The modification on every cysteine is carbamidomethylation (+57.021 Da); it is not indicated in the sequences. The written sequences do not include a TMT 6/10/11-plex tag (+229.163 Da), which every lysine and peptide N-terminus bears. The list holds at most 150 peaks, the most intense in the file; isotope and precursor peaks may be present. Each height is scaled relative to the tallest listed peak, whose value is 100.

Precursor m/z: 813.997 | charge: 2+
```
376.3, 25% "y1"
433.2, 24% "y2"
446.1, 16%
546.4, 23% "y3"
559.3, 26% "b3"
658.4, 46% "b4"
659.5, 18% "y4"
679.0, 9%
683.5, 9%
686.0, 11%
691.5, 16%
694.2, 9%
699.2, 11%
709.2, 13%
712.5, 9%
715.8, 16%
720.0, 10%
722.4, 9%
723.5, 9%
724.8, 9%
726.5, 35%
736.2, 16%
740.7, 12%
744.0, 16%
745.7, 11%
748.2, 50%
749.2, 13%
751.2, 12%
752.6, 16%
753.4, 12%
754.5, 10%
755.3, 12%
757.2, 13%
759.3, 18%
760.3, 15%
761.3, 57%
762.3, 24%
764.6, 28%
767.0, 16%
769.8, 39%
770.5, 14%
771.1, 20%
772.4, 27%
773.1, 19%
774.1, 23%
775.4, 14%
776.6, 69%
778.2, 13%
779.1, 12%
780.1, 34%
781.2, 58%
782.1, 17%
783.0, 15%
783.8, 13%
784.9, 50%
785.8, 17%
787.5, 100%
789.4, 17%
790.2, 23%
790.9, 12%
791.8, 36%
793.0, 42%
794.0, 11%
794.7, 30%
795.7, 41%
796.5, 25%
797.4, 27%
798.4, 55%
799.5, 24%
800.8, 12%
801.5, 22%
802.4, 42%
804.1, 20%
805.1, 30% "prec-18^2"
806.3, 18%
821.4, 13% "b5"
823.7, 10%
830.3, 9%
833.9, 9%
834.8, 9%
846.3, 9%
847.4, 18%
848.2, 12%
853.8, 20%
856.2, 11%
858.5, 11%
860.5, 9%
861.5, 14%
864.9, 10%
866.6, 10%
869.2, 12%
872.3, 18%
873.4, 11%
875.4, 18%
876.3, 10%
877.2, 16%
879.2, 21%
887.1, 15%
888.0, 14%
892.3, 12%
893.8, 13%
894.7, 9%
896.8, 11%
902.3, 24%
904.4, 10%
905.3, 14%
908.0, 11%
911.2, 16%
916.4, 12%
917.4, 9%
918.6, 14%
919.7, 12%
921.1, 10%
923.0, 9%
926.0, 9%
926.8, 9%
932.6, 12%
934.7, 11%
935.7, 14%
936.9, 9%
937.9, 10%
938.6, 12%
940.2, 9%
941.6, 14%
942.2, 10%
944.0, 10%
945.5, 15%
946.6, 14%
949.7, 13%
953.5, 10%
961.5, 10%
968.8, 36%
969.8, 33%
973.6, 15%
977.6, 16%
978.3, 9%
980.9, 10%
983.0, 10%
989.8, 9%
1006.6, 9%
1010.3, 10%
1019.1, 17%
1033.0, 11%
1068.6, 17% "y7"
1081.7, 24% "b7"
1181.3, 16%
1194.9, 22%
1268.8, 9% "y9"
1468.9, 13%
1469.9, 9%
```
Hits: {"ESLVYFLIGK": "highly likely"}
Modifications: only the fixed ones
Explained intensity: 9%
Cleavages seen: 8 of 9
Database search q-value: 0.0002
Protein's organism: Homo sapiens
Measured neutral mass: 1625.979 Da

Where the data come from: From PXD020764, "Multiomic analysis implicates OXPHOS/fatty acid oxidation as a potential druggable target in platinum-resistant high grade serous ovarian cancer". The sample derives from Homo sapiens. Sample details: material: cells; health: high grade serous ovarian cancer; extract: acetyl-lysine peptide enrichment (acetylome); multiplexed conditions: cell line pairs (platinum-sensitive and resistant), carboplatin 8 h, 24 h or vehicle, plus bridge channel. Peptides were generated by digestion with trypsin. Fragmentation was carried out by CID, with Orbitrap Fusion as the instrument. Expect fragment mass errors of up to 0.5 m/z.